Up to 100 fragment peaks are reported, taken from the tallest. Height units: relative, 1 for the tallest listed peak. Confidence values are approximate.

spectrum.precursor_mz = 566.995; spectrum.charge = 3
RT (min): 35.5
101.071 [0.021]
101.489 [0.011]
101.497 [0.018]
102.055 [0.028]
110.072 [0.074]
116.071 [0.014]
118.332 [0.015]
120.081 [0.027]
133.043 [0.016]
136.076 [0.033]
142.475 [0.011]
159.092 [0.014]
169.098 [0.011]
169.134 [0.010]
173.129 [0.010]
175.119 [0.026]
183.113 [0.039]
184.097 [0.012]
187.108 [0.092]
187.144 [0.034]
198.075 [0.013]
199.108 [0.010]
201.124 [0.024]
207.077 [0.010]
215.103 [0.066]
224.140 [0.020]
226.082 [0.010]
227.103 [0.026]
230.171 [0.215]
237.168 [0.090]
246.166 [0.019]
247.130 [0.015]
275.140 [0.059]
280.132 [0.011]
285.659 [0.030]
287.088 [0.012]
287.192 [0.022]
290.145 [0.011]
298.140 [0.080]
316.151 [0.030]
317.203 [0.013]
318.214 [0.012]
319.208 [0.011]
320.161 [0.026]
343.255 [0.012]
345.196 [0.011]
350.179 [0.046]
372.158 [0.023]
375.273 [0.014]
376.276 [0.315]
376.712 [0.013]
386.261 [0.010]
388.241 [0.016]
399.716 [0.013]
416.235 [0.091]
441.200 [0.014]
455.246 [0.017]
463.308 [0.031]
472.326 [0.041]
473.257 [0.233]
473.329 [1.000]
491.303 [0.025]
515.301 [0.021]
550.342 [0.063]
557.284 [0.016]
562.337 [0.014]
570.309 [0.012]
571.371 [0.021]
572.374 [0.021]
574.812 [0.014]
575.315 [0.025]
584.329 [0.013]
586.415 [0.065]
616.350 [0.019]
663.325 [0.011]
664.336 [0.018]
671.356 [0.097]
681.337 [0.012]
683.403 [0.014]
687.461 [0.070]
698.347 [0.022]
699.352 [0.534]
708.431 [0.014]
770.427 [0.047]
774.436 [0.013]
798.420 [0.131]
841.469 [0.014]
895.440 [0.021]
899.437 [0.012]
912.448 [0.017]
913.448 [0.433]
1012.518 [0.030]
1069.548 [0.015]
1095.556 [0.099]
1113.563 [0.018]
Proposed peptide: [TMT6plex]-GEGPEVDVTLPK[TMT6plex] - 0.99
Modifications: a TMT 6/10/11-plex tag on the N-terminus and a TMT 6/10/11-plex tag on K12
Molecular formula: C70[13C]8H129N15[15N]2O24
Theoretical neutral mass: 1697.9605 Da
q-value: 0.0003
Protein's organism: Homo sapiens
Interpreted peaks: y1 = 376.276; y2 = 473.329; y2²⁺ = 237.168; y3 = 586.415; y4 = 687.461; b1 = 287.192; b2 = 416.235; b3 = 473.257; b4 = 570.309; b5 = 699.352; b6 = 798.420; b7 = 913.448; b8 = 1012.518; b9 = 1113.563; b3-H2O = 455.246; b5-H2O = 681.337; b7-H2O = 895.440; b9-H2O = 1095.556; a2 = 388.241; a5 = 671.356; a6 = 770.427; int. VT-CO = 173.129; int. VT-H2O = 183.113; int. VD-CO = 187.108; int. PE-CO = 199.108; int. VT = 201.124; int. VD = 215.103; int. PE = 227.103; int. DVT-H2O = 298.140; int. DVT = 316.151; int. PEVD = 441.200; imm(E) = 102.055; cleaved tag = 230.171

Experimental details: Organism of origin: Homo sapiens. The enzyme used for digestion was trypsin. Note that the data were acquired on Q Exactive with HCD fragmentation.